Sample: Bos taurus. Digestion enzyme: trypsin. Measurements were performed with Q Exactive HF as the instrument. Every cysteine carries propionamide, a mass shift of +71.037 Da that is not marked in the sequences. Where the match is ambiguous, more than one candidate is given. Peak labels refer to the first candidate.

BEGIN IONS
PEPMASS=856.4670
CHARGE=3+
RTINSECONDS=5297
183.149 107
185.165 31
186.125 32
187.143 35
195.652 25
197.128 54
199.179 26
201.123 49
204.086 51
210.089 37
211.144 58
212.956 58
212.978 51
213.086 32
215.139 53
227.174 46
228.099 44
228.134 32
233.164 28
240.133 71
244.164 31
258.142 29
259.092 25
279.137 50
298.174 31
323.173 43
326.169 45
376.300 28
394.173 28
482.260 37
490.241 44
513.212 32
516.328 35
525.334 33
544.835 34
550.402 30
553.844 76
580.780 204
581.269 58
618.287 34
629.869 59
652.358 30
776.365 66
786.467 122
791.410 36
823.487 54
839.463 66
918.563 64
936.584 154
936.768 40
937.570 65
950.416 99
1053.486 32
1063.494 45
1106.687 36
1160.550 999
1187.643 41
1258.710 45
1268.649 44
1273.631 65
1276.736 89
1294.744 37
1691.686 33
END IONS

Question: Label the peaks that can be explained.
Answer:
| m/z | ion |
|---|---|
| 490.24 | y3 |
| 618.29 | y4 |
| 776.37 | y6 |
| 950.42 | y7 |
| 1063.49 | y8 |
| 1160.55 | y9 |
| 580.78 | y9²⁺ |
| 1273.63 | y10 |
| 259.09 | b2 |
| 823.49 | b7 |
| 936.58 | b8 |
| 525.33 | b9²⁺ |
| 1106.69 | b10 |
| 553.84 | b10²⁺ |
| 1294.74 | b12 |
| 482.26 | b4-H2O |
| 918.56 | b8-H2O |
| 516.33 | b9-H2O²⁺ |
| 544.84 | b10-H2O²⁺ |
| 1276.74 | b12-H2O |
| 183.15 | int(PI-CO) |
| 187.14 | int(TI-CO) |
| 197.13 | int(TI-H2O) |
| 199.18 | int(IL-CO) |
| 211.14 | int(PI) |
| 215.14 | int(TI) |
| 227.17 | int(IL) |
| 240.13 | int(LGS-H2O) |
| 258.14 | int(LGS) |

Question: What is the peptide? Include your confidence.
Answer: EEIKPILLLGSTIPLCSAQWER
Confidence in the match: 99%

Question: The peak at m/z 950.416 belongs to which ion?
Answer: The signal at m/z 950.416 corresponds to y7, namely the last 7 residues (CSAQWER), charge 1+.

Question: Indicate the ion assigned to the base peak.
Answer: Ion: y9. m/z: 1160.550. Corresponds to the last 9 residues (PLCSAQWER), charge 1+.

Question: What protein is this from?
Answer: Carnitine O-palmitoyltransferase 1, muscle isoform (CPT1A, A0A3Q1M507), residues 289 to 310.

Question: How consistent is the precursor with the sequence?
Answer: The error is -1.4 ppm relative to the theoretical m/z of 856.4682.